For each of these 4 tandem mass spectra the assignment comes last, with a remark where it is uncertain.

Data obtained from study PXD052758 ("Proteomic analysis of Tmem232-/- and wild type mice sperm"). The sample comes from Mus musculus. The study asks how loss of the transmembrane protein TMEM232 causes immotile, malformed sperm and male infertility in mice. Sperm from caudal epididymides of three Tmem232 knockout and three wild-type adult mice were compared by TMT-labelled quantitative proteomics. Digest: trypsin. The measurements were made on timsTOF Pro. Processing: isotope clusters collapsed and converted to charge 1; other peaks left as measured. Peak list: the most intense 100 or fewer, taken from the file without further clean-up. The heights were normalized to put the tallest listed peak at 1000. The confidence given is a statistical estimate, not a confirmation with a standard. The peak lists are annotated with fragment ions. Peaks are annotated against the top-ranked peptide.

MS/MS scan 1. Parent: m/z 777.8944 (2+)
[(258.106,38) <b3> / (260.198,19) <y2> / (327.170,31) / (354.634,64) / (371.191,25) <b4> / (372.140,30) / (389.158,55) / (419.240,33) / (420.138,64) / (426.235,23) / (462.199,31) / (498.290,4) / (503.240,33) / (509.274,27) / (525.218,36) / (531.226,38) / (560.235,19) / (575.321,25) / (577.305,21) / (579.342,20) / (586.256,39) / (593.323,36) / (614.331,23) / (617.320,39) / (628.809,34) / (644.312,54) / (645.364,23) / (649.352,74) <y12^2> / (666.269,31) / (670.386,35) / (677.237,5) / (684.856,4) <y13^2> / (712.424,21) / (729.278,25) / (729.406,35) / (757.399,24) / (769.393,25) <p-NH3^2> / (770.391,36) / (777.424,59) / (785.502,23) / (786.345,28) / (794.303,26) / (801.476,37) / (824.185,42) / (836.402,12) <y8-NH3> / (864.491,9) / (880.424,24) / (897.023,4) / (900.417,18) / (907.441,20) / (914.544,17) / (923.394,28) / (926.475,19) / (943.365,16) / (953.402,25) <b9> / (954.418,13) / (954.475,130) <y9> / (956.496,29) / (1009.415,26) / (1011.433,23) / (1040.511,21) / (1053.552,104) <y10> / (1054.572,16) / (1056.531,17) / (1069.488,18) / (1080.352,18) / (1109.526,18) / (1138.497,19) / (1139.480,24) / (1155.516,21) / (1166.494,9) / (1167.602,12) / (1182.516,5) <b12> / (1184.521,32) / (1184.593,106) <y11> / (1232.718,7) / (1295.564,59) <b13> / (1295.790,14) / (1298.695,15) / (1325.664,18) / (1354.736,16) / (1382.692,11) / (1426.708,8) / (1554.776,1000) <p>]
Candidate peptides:
1. DAALMVTNDGATILK and a sodium ion in place of a proton (+21.982 Da), position not fixed by the fragments: 0.40

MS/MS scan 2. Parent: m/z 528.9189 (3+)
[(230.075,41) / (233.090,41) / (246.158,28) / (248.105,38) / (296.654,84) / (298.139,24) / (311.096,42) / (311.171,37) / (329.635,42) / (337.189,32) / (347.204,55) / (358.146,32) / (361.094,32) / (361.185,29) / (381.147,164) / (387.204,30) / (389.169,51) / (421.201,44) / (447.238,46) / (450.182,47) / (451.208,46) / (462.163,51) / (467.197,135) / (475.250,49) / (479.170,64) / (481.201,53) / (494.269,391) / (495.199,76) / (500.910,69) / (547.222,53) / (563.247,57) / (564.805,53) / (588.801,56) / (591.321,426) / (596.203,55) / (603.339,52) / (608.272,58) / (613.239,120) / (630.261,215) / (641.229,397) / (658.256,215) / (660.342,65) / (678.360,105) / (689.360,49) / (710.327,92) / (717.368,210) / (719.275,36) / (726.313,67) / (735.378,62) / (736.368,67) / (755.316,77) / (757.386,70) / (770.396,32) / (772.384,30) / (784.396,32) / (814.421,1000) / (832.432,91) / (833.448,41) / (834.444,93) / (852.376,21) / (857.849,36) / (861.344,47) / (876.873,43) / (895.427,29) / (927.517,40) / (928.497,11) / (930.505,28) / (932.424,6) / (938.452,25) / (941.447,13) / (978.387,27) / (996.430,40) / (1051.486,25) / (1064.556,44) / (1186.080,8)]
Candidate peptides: no reliable match

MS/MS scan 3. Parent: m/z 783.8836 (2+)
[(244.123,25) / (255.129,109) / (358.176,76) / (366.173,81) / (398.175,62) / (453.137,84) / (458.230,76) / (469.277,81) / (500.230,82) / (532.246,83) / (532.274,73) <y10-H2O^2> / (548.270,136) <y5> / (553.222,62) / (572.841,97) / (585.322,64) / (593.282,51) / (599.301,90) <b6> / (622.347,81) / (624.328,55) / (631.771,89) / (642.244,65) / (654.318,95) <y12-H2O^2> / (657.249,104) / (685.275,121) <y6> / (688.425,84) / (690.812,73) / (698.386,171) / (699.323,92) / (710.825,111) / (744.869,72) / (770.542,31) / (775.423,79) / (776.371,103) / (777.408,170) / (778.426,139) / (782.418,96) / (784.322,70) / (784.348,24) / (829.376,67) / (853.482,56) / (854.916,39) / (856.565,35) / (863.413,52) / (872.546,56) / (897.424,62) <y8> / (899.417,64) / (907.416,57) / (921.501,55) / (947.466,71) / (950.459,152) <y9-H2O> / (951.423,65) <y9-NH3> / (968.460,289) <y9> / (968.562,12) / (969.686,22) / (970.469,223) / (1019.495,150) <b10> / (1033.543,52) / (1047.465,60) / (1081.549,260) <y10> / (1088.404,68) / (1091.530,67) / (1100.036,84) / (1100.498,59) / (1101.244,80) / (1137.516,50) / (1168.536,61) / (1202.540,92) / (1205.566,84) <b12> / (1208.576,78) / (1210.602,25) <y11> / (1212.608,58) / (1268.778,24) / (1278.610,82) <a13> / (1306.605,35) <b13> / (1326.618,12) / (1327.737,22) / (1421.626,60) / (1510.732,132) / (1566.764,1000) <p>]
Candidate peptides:
1. GLADELALVDADTNK with a sodium ion in place of a proton (+21.982 Da); the site is not settled: 0.90

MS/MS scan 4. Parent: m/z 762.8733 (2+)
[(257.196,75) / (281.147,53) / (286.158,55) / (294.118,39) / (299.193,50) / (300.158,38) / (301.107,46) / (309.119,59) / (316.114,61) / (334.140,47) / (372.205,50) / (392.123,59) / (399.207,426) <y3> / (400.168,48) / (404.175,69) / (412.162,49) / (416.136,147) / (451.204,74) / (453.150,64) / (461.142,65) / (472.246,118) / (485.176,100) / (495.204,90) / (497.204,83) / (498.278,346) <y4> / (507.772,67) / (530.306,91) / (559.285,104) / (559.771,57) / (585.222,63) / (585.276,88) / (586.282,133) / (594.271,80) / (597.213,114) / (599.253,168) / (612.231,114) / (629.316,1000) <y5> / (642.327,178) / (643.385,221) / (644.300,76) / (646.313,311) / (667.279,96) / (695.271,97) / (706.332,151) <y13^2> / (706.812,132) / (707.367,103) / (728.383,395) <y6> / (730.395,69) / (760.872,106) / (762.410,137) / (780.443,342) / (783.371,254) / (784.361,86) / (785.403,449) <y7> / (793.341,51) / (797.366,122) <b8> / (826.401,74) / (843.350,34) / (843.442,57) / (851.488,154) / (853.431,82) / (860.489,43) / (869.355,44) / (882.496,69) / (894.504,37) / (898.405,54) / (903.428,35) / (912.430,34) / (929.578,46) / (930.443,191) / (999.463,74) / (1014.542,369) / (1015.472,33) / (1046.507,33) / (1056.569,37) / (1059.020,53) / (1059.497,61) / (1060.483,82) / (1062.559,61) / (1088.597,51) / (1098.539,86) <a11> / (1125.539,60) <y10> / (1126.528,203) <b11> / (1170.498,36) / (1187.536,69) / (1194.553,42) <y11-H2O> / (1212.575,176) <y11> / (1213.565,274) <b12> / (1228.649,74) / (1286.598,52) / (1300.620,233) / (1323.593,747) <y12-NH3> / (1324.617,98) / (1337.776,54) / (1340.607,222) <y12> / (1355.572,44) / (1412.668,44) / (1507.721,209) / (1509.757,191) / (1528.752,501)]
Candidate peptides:
1. LAQSN(-nh3)GWGVMVSHR: 0.55
2. LAQ(-nh3)SNGWGVMVSHR: 0.15
Too few site-determining ions to place the modification firmly.